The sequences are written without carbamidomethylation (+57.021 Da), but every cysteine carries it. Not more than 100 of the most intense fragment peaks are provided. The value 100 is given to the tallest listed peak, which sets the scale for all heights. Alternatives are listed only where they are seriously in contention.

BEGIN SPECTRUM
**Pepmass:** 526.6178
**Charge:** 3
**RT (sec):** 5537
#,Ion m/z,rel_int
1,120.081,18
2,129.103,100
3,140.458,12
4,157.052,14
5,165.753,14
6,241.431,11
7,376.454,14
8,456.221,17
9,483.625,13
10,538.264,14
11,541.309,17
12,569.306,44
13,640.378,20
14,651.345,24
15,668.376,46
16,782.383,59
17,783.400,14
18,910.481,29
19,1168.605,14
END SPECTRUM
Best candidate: DRPSIVKMLSREF
Match probability: 0.99
Elemental formula: C69H116N20O20S | Precursor mass error: -5.0 ppm | Intensity explained: 58%
Peak labels:
  782.383 y6
  668.376 b6
  569.306 b5
  910.481 y7
  651.345 y5
  640.378 a6
  120.081 F immonium
  456.221 b4
  541.309 a5
  538.264 y4

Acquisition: The protein sample was treated with Asp-N for digestion. Data were collected with HCD fragmentation on Orbitrap Exploris 480.